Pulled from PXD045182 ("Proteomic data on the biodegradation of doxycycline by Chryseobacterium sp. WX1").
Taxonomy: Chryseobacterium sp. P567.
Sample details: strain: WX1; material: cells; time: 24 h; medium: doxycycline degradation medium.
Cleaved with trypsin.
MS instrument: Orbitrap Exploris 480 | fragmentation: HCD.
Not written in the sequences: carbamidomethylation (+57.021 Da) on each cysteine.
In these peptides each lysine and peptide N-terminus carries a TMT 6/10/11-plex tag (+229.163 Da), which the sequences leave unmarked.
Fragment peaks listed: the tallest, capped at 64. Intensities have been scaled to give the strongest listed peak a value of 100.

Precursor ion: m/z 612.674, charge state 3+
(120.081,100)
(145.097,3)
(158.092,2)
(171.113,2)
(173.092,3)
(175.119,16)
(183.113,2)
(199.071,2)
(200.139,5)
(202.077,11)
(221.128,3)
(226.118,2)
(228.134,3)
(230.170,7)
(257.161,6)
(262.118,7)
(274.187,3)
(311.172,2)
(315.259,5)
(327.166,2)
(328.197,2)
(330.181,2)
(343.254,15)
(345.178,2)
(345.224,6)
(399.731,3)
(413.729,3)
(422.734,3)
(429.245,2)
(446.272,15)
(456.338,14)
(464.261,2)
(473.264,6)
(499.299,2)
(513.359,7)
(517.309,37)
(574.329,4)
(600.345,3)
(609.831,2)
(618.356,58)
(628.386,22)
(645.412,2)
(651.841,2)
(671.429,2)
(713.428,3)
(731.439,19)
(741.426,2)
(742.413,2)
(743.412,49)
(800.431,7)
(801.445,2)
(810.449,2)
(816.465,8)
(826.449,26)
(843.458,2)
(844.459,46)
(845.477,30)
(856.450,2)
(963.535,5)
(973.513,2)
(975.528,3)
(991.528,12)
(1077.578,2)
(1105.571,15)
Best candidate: ILGDDTFNLTATAVR
Confidence in the match: 99%
Runners-up: none
Mods: only the fixed ones; Intensity explained: 89%; Backbone bonds with an ion: 14 of 14; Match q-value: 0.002; Residues whose order the peaks leave open: none
Peak annotations:
120.08  imm F
618.36  y6+
743.41  b5+
844.46  b6+
517.31  y5+
845.48  y8+
826.45  b6-H2O+
628.39  b4+
731.44  y7+
175.12  y1+
446.27  y4+
1105.57  b8+
343.25  b1+
456.34  b2+
991.53  b7+
816.47  a6+
262.12  int. FN
230.17  cleaved tag
513.36  b3+
345.22  y3+
257.16  y2-NH3+
200.14  int. NL-CO
963.54  a7+
315.26  a1+
173.09  int. TA
975.53  y9-NH3+
713.43  y7-H2O+
228.13  int. NL
274.19  y2+
600.35  y6-H2O+
145.10  int. TA-CO
158.09  y1-NH3+
1077.58  a8+
328.20  y3-NH3+
973.51  b7-H2O+
429.25  y4-NH3+
499.30  y5-H2O+
345.18  int. TATA
171.11  int. LG